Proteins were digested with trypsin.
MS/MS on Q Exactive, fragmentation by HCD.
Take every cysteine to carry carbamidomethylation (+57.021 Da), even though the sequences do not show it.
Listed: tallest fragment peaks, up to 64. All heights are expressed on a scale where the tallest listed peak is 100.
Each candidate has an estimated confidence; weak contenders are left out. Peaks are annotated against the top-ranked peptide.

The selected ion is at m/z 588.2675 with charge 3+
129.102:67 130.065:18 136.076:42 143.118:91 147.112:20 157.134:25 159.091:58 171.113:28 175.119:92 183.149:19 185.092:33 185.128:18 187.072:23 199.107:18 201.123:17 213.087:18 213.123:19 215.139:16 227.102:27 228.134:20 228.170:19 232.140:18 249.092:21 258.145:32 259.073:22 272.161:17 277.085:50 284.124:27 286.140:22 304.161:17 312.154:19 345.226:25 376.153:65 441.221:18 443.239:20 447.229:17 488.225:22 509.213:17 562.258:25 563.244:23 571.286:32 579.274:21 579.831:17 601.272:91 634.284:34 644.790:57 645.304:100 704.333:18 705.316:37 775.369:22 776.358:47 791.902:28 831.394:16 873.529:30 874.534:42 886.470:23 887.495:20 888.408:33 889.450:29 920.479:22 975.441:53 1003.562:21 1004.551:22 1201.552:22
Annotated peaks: y1+ at 175.119, y2+ at 304.161, y3+ at 441.221, y5+ at 645.304, y6+ at 831.394, y7+ at 888.408, y8+ at 975.441, y8++ at 488.225, y10+ at 1201.552, y10++ at 601.272, y11++ at 644.790, b2+ at 277.085, b3+ at 376.153, b5+ at 562.258, y4-NH3++ at 286.140, b2-CH4SO+ at 213.087, b2-H2O+ at 259.073, b3-CH4SO+ at 312.154, a2+ at 249.092, imm W at 159.091
Proposed peptide: M[+15.9949]EVVSPESGWGFHER (very high)
Modifications: oxidation on M1 | Molecular formula: C77H111N21O25S | Theoretical neutral mass: 1761.7781 Da | Error: +1.5 ppm | Intensity explained: 41% | Bonds covered: 11 of 14 | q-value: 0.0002